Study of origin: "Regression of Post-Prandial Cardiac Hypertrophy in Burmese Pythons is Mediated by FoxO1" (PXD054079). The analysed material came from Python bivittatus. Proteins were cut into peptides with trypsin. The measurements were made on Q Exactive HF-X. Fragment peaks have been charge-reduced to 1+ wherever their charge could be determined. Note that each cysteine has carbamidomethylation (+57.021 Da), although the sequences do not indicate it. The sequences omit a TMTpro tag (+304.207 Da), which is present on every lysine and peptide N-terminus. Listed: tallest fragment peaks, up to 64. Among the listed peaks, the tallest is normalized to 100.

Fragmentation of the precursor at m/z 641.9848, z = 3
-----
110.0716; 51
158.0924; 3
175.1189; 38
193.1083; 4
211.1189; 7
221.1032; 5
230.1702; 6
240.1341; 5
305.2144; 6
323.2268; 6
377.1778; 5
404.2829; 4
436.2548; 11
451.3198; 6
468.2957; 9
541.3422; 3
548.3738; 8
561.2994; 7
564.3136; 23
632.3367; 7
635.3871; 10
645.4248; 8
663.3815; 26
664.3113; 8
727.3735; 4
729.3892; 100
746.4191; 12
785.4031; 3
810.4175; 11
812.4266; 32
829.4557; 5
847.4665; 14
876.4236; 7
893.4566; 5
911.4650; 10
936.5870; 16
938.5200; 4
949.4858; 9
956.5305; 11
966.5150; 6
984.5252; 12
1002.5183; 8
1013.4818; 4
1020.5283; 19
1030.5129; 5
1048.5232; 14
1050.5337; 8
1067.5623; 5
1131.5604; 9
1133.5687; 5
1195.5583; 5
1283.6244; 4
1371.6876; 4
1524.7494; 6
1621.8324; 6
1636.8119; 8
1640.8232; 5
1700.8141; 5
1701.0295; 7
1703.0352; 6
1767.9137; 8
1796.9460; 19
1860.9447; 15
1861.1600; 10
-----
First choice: MQVM[Oxidation]THM[Oxidation]PAAISDR
Chance of being right: 0.99
Chemical formula: C73[13C]7H135N21[15N]2O25S3 | Monoisotopic mass: 1922.9337 Da | Precursor mass error: -0.6 ppm | Cleavages seen: 11 of 13 | Protein match: D-beta-hydroxybutyrate dehydrogenase, mitochondrial (BDH1, A0A9F5JFF0) | Organism: Python bivittatus | Stretches of unproven order: A10-I11, S12-D13
Peak assignments: 175.1189: y1; 377.1778: y3; 561.2994: y5; 632.3367: y6; 729.3892: y7; 876.4236: y8; 1013.4818: y9; 436.2548: b1; 564.3136: b2; 663.3815: b3; 810.4175: b4; 911.4650: b5; 1048.5232: b6; 1195.5583: b7; 158.0924: y1-NH3; 812.4266: y8-CH4SO; 949.4858: y9-CH4SO; 1050.5337: y10-CH4SO; 746.4191: b4-CH4SO; 847.4665: b5-CH4SO; 893.4566: b5-H2O; 984.5252: b6-CH4SO; 1030.5129: b6-H2O; 1131.5604: b7-CH4SO; 635.3871: a3; 1020.5283: a6; 240.1341: internal PAA; 110.0716: imm H; 305.2144: tag ion